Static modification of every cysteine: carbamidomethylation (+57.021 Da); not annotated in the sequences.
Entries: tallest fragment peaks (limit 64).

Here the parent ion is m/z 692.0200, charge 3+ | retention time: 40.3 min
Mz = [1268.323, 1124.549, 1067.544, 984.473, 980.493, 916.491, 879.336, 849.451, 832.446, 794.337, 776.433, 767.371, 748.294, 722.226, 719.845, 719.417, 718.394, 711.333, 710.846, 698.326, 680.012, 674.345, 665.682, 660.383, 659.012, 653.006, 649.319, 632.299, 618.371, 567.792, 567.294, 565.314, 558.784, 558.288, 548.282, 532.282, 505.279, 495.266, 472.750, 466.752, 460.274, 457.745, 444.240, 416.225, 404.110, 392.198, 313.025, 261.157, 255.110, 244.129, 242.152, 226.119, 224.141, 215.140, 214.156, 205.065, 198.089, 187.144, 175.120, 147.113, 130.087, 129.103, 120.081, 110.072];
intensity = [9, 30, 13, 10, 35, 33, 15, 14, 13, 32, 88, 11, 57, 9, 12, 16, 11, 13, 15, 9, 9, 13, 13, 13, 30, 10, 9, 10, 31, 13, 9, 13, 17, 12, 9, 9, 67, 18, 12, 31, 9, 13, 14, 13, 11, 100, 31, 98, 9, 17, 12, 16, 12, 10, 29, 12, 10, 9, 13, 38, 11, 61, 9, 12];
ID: QIVHSLGGGTGSGM(+15.99)GTLLMNK
Certainty: near certain, 99%
Modified residues: oxidation on M14; Chemical formula: C86H148N26O29S2; Matched intensity: 66%; From protein: Tubulin beta-1 chain (TUBB1, Q9H4B7); Position in protein: 134-154; Taxon: Homo sapiens; Neutral mass: 2073.038 Da
Peaks accounted for: [(392.198, "y3"), (261.157, "y2"), (776.433, "y7"), (505.279, "y4"), (129.103, "y1-H2O"), (147.113, "y1"), (980.493, "y9"), (916.491, "y9-CH4SO"), (466.752, "b10-H2O^2"), (618.371, "y5"), (1124.549, "y11"), (214.156, "a2"), (495.266, "b11-H2O^2"), (244.129, "y2-NH3"), (719.417, "y6"), (849.451, "b9"), (832.446, "b9-NH3"), (416.225, "b9-H2O^2"), (567.792, "b13-NH3^2"), (660.383, "b6-H2O"), (565.314, "b5"), (719.845, "b16-H2O^2"), (205.065, "int GM(+15.99)"), (110.072, "imm. H"), (224.141, "b2-H2O"), (242.152, "b2"), (718.394, "b7-NH3"), (130.087, "y1-NH3"), (215.140, "int TL"), (548.282, "b5-NH3"), (567.294, "b13-H2O^2"), (460.274, "b4-H2O"), (187.144, "int TL-CO")]

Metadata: Taxon: Homo sapiens. Precursors were fragmented using HCD.